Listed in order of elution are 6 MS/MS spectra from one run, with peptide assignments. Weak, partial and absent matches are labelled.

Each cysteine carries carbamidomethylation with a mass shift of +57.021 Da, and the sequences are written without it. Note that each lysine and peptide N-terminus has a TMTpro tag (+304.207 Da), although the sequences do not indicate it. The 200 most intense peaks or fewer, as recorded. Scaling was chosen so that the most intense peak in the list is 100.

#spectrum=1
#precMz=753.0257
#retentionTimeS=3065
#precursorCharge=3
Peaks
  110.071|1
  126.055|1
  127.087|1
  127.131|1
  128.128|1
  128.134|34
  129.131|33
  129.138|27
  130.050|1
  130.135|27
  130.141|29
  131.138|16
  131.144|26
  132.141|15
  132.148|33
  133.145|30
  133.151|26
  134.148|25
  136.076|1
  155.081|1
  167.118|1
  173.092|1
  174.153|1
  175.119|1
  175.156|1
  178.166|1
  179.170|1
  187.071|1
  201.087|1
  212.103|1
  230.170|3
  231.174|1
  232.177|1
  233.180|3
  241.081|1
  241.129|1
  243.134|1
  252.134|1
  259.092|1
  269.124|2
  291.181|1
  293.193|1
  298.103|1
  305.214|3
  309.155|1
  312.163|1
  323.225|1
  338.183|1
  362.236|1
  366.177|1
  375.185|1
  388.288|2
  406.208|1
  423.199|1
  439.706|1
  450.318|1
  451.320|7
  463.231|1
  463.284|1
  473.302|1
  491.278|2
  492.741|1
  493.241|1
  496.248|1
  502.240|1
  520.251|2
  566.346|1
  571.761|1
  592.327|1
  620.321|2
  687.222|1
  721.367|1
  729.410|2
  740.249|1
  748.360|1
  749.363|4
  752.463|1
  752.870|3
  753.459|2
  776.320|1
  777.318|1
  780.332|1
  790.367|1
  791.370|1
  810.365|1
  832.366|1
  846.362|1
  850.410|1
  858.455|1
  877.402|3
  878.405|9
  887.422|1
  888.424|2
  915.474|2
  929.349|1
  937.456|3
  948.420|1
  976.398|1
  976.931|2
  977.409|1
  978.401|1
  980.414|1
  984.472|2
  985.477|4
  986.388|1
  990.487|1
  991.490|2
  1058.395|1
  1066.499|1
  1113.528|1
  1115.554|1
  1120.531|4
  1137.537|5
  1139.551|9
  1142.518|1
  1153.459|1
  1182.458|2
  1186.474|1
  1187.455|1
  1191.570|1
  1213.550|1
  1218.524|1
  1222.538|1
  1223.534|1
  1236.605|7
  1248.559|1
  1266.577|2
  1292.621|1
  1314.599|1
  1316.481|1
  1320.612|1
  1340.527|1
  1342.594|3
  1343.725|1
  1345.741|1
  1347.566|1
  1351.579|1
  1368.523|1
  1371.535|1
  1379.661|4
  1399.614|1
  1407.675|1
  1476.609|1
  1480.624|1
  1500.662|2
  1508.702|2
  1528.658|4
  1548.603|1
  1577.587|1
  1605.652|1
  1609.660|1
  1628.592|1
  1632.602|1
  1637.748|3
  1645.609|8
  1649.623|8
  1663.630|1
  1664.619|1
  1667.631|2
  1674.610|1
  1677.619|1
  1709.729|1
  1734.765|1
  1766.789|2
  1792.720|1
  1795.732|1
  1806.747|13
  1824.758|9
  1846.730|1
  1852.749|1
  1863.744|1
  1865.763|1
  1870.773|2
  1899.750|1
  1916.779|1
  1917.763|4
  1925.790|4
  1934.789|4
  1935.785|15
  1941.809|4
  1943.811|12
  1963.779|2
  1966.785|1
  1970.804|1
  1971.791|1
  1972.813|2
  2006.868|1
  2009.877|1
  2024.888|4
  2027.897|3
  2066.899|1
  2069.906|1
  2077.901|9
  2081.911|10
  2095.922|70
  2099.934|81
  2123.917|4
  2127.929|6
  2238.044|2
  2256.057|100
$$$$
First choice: GEEEEIEAEGEYDK + a sodium ion in place of a proton (+21.982 Da) (site open) (weak, 40%)
Fragment ions: 451.320 [y1+], 566.346 [y2+], 729.410 [y3+], 858.455 [y4+], 915.474 [y5+], 1066.499 [y6+], 1137.537 [y7+], 1266.577 [y8+], 1379.661 [y9+], 1508.702 [y10+], 1637.748 [y11+], 1766.789 [y12+], 948.420 [y13++], 362.236 [b1+], 491.278 [b2+], 620.321 [b3+], 749.363 [b4+], 878.405 [b5+], 991.490 [b6+], 1120.531 [b7+], 1191.570 [b8+], 1342.594 [b9+], 1399.614 [b10+], 1528.658 [b11+], 1806.747 [b13+], 1248.559 [y8-H2O+], 810.365 [y11-H2O++], 463.284 [a2+], 592.327 [a3+], 721.367 [a4+], 850.410 [a5+], 1314.599 [a9+], 1500.662 [a11+], 136.076 [immonium Y], 305.214 [tag ion], 127.131 [tag reporter], 128.128 [tag reporter], 128.134 [tag reporter], 129.131 [tag reporter], 129.138 [tag reporter], 130.135 [tag reporter], 130.141 [tag reporter], 131.138 [tag reporter], 131.144 [tag reporter], 132.141 [tag reporter], 132.148 [tag reporter], 133.145 [tag reporter], 133.151 [tag reporter], 134.148 [tag reporter]

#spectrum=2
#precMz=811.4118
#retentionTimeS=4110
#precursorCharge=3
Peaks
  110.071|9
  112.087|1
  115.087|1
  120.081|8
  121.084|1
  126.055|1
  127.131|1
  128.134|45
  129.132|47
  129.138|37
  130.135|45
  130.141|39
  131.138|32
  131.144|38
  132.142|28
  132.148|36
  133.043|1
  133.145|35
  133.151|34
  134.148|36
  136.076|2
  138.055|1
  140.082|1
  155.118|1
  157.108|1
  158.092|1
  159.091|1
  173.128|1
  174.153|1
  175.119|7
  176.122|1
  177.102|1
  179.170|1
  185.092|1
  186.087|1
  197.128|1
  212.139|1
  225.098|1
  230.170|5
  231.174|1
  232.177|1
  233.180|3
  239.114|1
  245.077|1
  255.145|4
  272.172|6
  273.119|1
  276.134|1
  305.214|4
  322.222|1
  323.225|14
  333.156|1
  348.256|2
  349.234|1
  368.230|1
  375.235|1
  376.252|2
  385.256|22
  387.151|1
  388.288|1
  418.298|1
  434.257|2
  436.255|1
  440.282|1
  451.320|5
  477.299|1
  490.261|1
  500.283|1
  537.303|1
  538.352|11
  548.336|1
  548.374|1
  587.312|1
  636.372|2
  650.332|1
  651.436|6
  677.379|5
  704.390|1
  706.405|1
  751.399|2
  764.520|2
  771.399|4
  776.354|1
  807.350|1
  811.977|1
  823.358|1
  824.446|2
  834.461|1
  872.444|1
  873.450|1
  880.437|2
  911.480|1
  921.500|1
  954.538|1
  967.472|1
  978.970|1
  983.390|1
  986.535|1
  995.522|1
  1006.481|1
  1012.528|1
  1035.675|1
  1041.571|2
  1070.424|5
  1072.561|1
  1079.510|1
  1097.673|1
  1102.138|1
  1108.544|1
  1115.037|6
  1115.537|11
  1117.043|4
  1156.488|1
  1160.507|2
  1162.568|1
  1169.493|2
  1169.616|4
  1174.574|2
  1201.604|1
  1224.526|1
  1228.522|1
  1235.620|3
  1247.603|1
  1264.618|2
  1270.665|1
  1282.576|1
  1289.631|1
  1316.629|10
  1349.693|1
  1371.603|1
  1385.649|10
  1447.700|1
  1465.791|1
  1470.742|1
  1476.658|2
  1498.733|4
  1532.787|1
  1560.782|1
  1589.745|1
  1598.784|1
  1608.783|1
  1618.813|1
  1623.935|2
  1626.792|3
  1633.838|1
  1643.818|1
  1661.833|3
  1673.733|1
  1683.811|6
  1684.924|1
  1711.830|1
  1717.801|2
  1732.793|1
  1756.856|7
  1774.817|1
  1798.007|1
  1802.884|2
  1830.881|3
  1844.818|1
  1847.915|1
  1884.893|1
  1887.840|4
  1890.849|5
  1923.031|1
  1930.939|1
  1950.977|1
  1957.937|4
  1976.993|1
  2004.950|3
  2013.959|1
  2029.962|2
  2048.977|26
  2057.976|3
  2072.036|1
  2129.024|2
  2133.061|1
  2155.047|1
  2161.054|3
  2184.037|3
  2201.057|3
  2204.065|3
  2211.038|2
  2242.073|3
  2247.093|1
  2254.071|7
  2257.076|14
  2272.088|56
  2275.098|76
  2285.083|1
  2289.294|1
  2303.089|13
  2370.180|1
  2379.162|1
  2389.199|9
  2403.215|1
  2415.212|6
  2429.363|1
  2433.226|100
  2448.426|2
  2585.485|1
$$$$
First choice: unknown

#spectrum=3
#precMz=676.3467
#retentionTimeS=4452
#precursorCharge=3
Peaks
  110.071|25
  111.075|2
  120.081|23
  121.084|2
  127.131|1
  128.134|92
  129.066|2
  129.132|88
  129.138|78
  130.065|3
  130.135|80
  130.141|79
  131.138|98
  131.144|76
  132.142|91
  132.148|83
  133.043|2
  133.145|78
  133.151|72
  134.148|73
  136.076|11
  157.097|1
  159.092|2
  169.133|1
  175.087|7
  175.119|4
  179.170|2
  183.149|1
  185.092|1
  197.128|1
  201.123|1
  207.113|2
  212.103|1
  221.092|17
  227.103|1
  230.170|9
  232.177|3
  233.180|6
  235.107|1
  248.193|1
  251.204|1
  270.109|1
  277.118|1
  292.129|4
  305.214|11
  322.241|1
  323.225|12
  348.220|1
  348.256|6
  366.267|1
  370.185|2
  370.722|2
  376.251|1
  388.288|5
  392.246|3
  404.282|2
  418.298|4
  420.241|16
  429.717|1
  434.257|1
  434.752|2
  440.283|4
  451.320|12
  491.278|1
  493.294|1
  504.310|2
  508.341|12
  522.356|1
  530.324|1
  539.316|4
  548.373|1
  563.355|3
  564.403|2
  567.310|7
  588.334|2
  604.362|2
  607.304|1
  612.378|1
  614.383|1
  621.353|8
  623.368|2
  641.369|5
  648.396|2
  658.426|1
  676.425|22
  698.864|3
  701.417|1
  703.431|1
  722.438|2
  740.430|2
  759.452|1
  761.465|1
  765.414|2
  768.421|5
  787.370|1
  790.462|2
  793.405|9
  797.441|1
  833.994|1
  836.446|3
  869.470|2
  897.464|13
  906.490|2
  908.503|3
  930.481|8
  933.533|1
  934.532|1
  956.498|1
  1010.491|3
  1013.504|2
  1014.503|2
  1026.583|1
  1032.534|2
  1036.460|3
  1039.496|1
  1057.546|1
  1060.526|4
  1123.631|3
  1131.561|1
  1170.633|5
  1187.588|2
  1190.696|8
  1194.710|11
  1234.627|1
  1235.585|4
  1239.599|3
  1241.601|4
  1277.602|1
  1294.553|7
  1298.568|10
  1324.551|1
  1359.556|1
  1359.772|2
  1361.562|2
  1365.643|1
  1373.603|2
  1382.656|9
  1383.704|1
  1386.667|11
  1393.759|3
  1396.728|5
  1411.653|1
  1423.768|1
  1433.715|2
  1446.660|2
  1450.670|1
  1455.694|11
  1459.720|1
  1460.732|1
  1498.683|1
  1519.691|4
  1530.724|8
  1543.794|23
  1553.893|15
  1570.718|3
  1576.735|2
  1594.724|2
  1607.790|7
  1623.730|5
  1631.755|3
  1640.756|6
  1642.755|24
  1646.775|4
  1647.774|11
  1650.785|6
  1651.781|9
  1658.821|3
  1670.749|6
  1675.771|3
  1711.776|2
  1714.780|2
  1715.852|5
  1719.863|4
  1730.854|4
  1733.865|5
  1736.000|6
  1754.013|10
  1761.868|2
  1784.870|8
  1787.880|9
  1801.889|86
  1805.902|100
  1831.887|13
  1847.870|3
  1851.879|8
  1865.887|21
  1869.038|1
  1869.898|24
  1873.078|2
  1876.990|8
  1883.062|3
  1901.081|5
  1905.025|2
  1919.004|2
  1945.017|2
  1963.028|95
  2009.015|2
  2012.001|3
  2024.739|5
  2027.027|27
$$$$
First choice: DFPELTM(+15.99)EVDGK with a sodium ion in place of a proton (+21.982 Da); the site is not settled (weak, 40%)
Fragment ions: 451.320 [y1+], 508.341 [y2+], 623.368 [y3+], 722.438 [y4+], 1234.627 [y8+], 1607.790 [y11+], 420.241 [b1+], 567.310 [b2+], 793.405 [b4+], 906.490 [b5+], 1519.691 [b10+], 956.498 [y6-CH4SO+], 1057.546 [y7-CH4SO+], 1170.633 [y8-CH4SO+], 1396.728 [y10-CH4SO+], 1543.794 [y11-CH4SO+], 1241.601 [b8-CH4SO+], 1455.694 [b10-CH4SO+], 392.246 [a1+], 539.316 [a2+], 765.414 [a4+], 2027.027 [precursor+], 120.081 [immonium F], 305.214 [tag ion], 127.131 [tag reporter], 128.134 [tag reporter], 129.132 [tag reporter], 129.138 [tag reporter], 130.135 [tag reporter], 130.141 [tag reporter], 131.138 [tag reporter], 131.144 [tag reporter], 132.142 [tag reporter], 132.148 [tag reporter], 133.145 [tag reporter], 133.151 [tag reporter], 134.148 [tag reporter], 121.084 [immonium F isotope]

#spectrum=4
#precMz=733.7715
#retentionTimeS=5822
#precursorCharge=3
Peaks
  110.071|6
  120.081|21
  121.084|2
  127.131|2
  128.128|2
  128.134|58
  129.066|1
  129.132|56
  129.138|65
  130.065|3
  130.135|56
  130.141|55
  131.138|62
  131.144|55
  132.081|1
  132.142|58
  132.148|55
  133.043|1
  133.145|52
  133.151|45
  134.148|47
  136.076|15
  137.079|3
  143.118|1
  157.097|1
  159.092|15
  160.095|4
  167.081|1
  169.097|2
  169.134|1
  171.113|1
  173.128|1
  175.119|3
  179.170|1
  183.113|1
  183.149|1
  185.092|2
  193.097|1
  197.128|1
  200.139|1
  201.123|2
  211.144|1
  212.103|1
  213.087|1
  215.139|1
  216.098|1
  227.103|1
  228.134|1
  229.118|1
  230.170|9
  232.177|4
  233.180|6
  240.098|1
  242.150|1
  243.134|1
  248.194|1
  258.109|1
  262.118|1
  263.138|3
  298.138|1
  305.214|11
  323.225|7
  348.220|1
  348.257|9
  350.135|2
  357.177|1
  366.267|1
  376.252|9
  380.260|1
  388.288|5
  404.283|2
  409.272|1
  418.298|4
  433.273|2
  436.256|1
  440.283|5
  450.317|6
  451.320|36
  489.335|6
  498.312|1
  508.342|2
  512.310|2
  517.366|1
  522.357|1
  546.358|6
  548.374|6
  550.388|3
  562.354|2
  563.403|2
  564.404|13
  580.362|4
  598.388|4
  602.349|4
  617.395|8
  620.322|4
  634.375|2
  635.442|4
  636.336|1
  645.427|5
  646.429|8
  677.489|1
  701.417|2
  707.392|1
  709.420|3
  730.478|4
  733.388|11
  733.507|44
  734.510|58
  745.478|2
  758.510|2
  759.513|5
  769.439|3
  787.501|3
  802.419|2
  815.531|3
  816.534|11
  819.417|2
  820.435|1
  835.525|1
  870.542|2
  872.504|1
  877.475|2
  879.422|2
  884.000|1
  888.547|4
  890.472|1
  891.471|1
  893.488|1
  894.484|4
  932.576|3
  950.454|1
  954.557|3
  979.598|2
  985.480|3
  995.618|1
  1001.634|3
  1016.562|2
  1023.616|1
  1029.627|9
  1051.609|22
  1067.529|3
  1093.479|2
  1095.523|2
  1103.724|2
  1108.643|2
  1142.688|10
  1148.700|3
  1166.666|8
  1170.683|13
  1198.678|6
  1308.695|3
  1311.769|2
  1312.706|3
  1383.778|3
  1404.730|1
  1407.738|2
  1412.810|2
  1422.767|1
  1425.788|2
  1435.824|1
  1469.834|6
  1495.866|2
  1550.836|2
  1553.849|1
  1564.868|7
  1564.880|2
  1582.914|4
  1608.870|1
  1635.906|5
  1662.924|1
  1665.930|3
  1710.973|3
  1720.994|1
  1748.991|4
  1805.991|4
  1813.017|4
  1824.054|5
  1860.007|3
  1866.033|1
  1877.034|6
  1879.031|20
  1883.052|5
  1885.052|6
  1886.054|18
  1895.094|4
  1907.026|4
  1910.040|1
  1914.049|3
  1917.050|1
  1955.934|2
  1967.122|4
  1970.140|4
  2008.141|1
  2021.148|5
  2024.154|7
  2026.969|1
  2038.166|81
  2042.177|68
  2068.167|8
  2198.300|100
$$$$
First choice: ALQLGTLFPPAEALK, carrying a sodium ion in place of a proton (+21.982 Da) at an undetermined site (strong, 90%)
Fragment ions: 451.320 [y1+], 564.404 [y2+], 635.442 [y3+], 954.557 [y6+], 1051.609 [y7+], 1198.678 [y8+], 1311.769 [y9+], 1412.810 [y10+], 1469.834 [y11+], 1582.914 [y12+], 1710.973 [y13+], 1824.054 [y14+], 376.252 [b1+], 489.335 [b2+], 617.395 [b3+], 730.478 [b4+], 787.501 [b5+], 888.547 [b6+], 1001.634 [b7+], 1148.700 [b8+], 1564.868 [b12+], 1635.906 [b13+], 1748.991 [b14+], 769.439 [y4-NH3+], 870.542 [b6-H2O+], 348.257 [a1+], 1720.994 [a14+], 120.081 [immonium F], 305.214 [tag ion], 127.131 [tag reporter], 128.128 [tag reporter], 128.134 [tag reporter], 129.132 [tag reporter], 129.138 [tag reporter], 130.135 [tag reporter], 130.141 [tag reporter], 131.138 [tag reporter], 131.144 [tag reporter], 132.142 [tag reporter], 132.148 [tag reporter], 133.145 [tag reporter], 133.151 [tag reporter], 134.148 [tag reporter], 121.084 [immonium F isotope]

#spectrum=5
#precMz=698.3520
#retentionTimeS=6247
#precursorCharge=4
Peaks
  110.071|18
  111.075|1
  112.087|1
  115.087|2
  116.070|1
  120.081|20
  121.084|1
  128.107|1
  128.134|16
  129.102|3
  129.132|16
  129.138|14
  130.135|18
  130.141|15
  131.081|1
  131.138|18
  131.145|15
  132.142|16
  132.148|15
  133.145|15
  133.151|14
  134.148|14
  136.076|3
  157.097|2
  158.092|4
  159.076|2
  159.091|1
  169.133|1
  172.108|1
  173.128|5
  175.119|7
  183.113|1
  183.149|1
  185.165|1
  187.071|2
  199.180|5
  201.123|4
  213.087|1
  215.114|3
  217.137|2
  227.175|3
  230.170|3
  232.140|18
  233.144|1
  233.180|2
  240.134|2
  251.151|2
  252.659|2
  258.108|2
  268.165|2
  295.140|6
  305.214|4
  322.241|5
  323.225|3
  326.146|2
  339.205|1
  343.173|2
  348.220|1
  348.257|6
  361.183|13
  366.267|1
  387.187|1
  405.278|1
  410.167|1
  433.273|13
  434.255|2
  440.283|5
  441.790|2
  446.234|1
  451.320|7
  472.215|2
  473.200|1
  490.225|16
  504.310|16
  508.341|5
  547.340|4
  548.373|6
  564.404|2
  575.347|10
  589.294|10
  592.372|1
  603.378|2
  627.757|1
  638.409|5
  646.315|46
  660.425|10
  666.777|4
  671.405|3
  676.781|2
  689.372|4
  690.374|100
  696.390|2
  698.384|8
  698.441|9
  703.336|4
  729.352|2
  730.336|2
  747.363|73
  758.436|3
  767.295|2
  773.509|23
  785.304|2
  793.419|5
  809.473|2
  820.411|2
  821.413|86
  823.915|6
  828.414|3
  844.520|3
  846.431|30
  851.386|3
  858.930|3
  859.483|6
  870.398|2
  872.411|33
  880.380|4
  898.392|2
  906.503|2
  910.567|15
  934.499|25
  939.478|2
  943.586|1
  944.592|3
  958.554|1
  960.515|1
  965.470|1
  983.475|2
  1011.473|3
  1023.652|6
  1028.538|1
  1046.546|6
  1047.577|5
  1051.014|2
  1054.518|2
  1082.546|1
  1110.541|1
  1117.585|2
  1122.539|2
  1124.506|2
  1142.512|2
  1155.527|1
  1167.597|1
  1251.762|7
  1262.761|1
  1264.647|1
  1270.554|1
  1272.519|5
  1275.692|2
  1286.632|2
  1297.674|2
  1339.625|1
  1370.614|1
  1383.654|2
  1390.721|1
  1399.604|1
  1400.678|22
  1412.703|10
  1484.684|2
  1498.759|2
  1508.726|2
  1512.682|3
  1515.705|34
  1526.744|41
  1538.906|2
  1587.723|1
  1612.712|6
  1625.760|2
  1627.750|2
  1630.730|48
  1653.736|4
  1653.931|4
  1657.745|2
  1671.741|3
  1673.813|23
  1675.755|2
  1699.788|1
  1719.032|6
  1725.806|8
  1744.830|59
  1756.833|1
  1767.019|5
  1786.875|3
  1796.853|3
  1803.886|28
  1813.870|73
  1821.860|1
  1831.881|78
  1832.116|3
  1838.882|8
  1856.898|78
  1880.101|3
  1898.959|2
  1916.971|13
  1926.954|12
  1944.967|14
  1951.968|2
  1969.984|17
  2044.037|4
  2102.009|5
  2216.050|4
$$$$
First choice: QAADMILLDDNFASIVTGVEEGR, carrying a sodium ion in place of a proton (+21.982 Da) at an undetermined site (strong, 90%)
Fragment ions: 175.119 [y1+], 232.140 [y2+], 361.183 [y3+], 490.225 [y4+], 589.294 [y5+], 646.315 [y6+], 747.363 [y7+], 846.431 [y8+], 1046.546 [y10+], 1117.585 [y11+], 1264.647 [y12+], 1630.730 [y15+], 872.411 [y16++], 1856.898 [y17+], 1969.984 [y18+], 1051.014 [y19++], 2216.050 [y20+], 433.273 [b1+], 504.310 [b2+], 575.347 [b3+], 690.374 [b4+], 821.413 [b5+], 934.499 [b6+], 1047.577 [b7+], 1297.674 [b9+], 1412.703 [b10+], 1526.744 [b11+], 1673.813 [b12+], 1831.881 [b14+], 1944.967 [b15+], 2044.037 [b16+], 158.092 [y1-NH3+], 215.114 [y2-NH3+], 343.173 [y3-H2O+], 472.215 [y4-H2O+], 473.200 [y4-NH3+], 729.352 [y7-H2O+], 730.336 [y7-NH3+], 828.414 [y8-H2O+], 1028.538 [y10-H2O+], 1612.712 [y15-H2O+], 1725.806 [y16-H2O+], 1838.882 [y17-H2O+], 1951.968 [y18-H2O+], 1508.726 [b11-H2O+], 1813.870 [b14-H2O+], 1926.954 [b15-H2O+], 405.278 [a1+], 793.419 [a5+], 906.503 [a6+], 1498.759 [a11+], 1803.886 [a14+], 1916.971 [a15+], 129.102 [internal GV-CO], 131.081 [internal AS-CO], 157.097 [internal GV], 159.076 [internal AS], 173.128 [internal SI-CO], 183.113 [internal SI-H2O], 187.071 [internal AD], 199.180 [internal IL-CO], 201.123 [internal SI], 227.175 [internal IL], 258.108 [internal AAD], 387.187 [internal TGVE], 112.087 [immonium R-NH3], 120.081 [immonium F], 305.214 [tag ion], 128.134 [tag reporter], 129.132 [tag reporter], 129.138 [tag reporter], 130.135 [tag reporter], 130.141 [tag reporter], 131.138 [tag reporter], 131.145 [tag reporter], 132.142 [tag reporter], 132.148 [tag reporter], 133.145 [tag reporter], 133.151 [tag reporter], 134.148 [tag reporter], 121.084 [immonium F isotope], 233.144 [y2+ isotope]

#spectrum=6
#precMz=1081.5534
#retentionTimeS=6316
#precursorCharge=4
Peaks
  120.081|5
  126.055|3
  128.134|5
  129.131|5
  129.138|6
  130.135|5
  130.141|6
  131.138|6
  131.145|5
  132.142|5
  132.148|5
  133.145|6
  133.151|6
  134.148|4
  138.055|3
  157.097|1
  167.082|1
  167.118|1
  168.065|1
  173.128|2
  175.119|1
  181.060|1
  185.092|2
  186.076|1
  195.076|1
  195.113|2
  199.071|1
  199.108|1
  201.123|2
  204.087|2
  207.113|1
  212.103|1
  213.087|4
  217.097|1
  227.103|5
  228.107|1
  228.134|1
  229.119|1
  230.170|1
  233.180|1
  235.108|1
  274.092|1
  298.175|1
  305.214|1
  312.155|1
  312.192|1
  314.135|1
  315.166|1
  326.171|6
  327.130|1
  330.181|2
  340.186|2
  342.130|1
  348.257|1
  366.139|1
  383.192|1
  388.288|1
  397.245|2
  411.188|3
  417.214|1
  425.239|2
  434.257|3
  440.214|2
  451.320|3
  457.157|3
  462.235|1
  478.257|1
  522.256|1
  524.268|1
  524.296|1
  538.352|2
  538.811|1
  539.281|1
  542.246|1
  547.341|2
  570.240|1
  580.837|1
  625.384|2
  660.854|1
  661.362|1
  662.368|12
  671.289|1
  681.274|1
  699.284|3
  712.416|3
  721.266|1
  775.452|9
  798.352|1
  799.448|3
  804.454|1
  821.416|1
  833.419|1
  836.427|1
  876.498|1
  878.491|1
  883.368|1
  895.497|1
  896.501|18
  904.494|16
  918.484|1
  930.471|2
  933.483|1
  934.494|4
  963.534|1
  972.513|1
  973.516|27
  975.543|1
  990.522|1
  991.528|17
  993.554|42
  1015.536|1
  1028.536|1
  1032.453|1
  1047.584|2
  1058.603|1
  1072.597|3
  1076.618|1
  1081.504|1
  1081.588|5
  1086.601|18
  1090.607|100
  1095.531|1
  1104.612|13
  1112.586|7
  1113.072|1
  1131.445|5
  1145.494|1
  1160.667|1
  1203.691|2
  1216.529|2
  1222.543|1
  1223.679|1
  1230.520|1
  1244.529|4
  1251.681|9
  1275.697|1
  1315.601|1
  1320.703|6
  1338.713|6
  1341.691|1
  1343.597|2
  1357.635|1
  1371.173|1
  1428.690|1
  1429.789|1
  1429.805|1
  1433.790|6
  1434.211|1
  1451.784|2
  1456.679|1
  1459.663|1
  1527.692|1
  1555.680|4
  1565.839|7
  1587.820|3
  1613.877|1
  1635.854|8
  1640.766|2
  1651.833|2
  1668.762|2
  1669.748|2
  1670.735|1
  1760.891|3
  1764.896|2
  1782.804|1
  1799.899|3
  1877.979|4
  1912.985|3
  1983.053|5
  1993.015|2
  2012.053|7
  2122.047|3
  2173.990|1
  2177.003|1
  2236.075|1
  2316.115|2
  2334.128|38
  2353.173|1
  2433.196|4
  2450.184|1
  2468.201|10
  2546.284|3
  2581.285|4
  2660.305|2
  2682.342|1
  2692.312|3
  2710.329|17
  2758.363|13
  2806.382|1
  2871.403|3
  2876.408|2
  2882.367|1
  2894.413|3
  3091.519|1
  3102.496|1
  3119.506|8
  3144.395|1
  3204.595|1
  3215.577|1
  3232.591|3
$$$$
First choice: none found

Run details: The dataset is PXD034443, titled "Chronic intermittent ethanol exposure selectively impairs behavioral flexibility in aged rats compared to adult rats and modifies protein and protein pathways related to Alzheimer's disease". The specimen is from Rattus norvegicus. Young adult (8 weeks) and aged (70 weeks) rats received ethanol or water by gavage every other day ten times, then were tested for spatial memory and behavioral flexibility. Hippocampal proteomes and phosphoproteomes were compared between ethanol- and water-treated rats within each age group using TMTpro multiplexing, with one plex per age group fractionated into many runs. Sample details: material: hippocampus; time: aged (70 weeks old at start); tmt mix: ethanol gavage and water gavage rats; fraction: 20. Digestion: trypsin. For these measurements the instrument was Q Exactive HF.